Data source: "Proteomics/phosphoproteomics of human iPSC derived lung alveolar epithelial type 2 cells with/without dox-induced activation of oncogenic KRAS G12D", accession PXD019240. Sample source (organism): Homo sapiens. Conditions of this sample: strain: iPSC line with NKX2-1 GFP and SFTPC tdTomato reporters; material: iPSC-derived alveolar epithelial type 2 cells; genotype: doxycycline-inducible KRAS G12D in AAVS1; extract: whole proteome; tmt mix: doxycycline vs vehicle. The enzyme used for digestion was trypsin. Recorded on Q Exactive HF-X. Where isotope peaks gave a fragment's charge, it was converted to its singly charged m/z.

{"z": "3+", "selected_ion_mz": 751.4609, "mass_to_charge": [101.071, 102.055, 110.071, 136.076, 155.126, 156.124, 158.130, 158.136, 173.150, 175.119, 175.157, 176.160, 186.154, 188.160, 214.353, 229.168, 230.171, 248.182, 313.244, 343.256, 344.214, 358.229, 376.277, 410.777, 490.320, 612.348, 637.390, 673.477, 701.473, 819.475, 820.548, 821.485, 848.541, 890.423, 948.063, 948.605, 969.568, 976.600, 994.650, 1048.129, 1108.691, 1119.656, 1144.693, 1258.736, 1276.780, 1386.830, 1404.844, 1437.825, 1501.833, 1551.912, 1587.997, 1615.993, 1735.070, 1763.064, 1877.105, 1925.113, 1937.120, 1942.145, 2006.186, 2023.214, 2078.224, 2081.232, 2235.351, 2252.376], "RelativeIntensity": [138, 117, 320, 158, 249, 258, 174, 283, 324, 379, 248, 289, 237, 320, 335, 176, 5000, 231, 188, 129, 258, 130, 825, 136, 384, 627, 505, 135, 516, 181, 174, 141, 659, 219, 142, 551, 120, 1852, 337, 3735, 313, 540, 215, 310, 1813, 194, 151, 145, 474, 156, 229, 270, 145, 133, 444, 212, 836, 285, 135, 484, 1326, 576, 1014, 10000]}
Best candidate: (+229.16)-NK(+229.16)FQPANK(+229.16)FNK(+229.16)
Estimated confidence: high
Not ruled out: none in contention
Mods: a TMT 6/10/11-plex tag on the N-terminus, a TMT 6/10/11-plex tag on K2, a TMT 6/10/11-plex tag on K8 and a TMT 6/10/11-plex tag on K11; Precursor error: -0.2 ppm; Explained intensity: 61%; Bonds covered: 9 of 10; Protein match: Pumilio homolog 3 (PUM3, Q15397); Residues: 80-90; Protein's organism: Homo sapiens
Explained peaks:
* 101.071 = immonium Q
* 230.171 = cleaved tag
* 344.214 = b1
* 376.277 = y1
* 490.320 = y2
* 637.390 = y3
* 673.477 = a2
* 701.473 = b2
* 820.548 = a3
* 848.541 = b3
* 948.605 = a4
* 976.600 = b4
* 994.650 = y4
* 1108.691 = y5
* 1144.693 = b6
* 1258.736 = b7
* 1276.780 = y7
* 1404.844 = y8
* 1551.912 = y9
* 1587.997 = a8
* 1615.993 = b8
* 1735.070 = a9
* 1763.064 = b9
* 1877.105 = b10
* 2252.376 = precursor